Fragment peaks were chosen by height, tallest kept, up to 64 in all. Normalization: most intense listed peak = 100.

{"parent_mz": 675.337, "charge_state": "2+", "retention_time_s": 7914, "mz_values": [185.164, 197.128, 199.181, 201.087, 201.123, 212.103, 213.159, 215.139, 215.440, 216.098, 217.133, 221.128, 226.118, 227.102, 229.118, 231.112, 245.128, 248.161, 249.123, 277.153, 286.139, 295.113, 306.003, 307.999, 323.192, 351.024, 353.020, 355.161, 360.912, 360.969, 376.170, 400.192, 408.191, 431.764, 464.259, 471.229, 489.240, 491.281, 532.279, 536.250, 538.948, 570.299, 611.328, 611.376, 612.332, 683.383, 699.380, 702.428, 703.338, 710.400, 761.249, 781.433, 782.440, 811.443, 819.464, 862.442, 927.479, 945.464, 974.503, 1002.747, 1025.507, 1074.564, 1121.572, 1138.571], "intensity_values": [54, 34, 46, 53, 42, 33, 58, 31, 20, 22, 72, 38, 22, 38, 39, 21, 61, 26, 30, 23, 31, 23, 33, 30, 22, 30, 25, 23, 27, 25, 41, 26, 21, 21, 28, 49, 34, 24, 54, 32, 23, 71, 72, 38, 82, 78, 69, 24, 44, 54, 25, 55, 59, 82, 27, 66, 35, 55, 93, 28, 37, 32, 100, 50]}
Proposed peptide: MPFYQIVAAD[Dehydrated]GR [85%]
Mods: dehydration on D10 | Formula: C62H92N16O16S | Monoisotopic mass: 1348.6598 Da | Intensity explained: 22% | Cleavages seen: 7 of 11 | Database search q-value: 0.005 | Protein match: Small ribosomal subunit protein bS16 (rpsP, Q8KD88) | Residues: 14-25 | Taxon: Chlorobaculum tepidum | Neutral mass: 1348.659 Da | Order taken from the database: M1-P2, A9-R12
Ion assignments:
1121.57,y10
974.50,y9
811.44,y8
683.38,y7
570.30,y6
471.23,y5
376.17,b3
536.25,int. PFYQ
400.19,y4
408.19,int. PFY

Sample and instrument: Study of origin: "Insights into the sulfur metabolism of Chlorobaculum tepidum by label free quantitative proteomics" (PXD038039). The sample originates from Chlorobaculum tepidum TLS. Experimental condition: material: whole cell lysate; time: 40 hours post incubation. Digestion: trypsin. Fragmentation = HCD.